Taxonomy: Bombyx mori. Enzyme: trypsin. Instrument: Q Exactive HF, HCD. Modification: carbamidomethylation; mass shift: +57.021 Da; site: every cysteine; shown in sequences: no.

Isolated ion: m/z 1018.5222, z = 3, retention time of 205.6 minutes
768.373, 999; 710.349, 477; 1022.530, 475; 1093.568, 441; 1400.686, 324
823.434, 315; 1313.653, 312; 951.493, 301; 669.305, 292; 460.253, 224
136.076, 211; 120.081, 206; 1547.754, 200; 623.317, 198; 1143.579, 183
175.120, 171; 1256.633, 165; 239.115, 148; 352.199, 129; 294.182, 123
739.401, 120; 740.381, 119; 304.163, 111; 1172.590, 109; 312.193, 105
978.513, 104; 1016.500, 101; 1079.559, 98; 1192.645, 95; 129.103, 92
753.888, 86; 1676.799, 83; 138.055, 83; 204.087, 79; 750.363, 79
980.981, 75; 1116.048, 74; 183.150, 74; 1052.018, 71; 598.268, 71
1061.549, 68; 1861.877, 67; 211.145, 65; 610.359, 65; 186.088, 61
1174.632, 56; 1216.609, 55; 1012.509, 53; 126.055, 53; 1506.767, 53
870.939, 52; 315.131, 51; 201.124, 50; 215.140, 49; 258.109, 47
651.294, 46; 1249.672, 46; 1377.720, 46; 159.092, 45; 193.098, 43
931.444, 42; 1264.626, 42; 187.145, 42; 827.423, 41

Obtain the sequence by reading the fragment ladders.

Precursor at m/z 1018.5222 and 3+, hence neutral mass 3052.545 Da.

Here is the y series, read from the C-terminus and starting from water plus a proton (19.018):
y1 175.120: +156.102 = R
y2 304.163: +129.043 = E
y? 460.253: +156.090 = a gap, perhaps R, or G + V
y? 623.317: +163.064 = Y
y? 710.349: +87.032 = S
y? 823.434: +113.085 = L/I
y? 951.493: +128.059 = Q
y? 1022.530: +71.037 = A
y? 1093.568: +71.038 = A
y? 1256.633: +163.065 = Y
y? 1313.653: +57.020 = G
y? 1400.686: +87.033 = S
y? 1547.754: +147.068 = F
y? 1676.799: +129.045 = E
y? 1861.877: +185.078 = a gap, perhaps A + N, or G + Q
The last y ion falls 1191.68 short of MH+, which corresponds to a gap, left open

Here is the b series, read from the N-terminus and starting from a proton (1.007):
b2 239.115: +238.108 = a gap, perhaps H + T
b3 352.199: +113.084 = L/I
b5 598.268: +246.069 = a gap, perhaps D + M
b6 669.305: +71.037 = A
b7 768.373: +99.068 = V
b9 978.513: +210.140 = a gap, perhaps L/I + P
b10 1079.559: +101.046 = T
b11 1192.645: +113.086 = L/I
b12 1249.672: +57.027 = G
b13 1377.720: +128.048 = Q
b14 1506.767: +129.047 = E

These steps get as far as [gap 238.108]L[gap 246.069]AV[gap 210.140]TLGQEFSGYAAQLSY[gap 156.090]ER, leaving the gaps open. L = Leu or Ile.

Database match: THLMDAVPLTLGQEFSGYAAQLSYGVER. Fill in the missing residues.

238.108 = TH (calculated 238.107)
246.069 = MD (calculated 246.067)
210.140 = PL (calculated 210.137)
156.090 = GV (calculated 156.090)
Its calculated mass is 3052.496 Da, and the precursor gives 3052.545.

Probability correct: 0.99
Marked peaks: imm(F) at 120.081, imm(Y) at 136.076, y1+ at 175.120, PL-CO internal at 183.150, GQ internal at 186.088, LT-CO internal at 187.145, LS internal at 201.124, PL internal at 211.145, LT internal at 215.140, b2+ at 239.115, QE internal at 258.109, PLT-H2O internal at 294.182, y2+ at 304.163, PLT internal at 312.193, GQE internal at 315.131, b3+ at 352.199, y4+ at 460.253, b5+ at 598.268, PLTLGQ internal at 610.359, y5+ at 623.317, b6-H2O+ at 651.294, b6+ at 669.305, y6+ at 710.349, a7+ at 740.381, b7-H2O+ at 750.363, b14++ at 753.888, b7+ at 768.373, y7+ at 823.434, b15++ at 827.423, b16++ at 870.939, y17++ at 931.444, y8+ at 951.493, b9+ at 978.513, b18++ at 980.981, parent-H2O+++ at 1012.509, b19++ at 1016.500, y9+ at 1022.530, b20++ at 1052.018, b10-H2O+ at 1061.549, b10+ at 1079.559, y10+ at 1093.568, b21++ at 1116.048, y21++ at 1143.579, b22++ at 1172.590, b11-H2O+ at 1174.632, b11+ at 1192.645, b12+ at 1249.672, y11+ at 1256.633, y12+ at 1313.653, b13+ at 1377.720, y13+ at 1400.686, b14+ at 1506.767, y14+ at 1547.754, y15+ at 1676.799, y17+ at 1861.877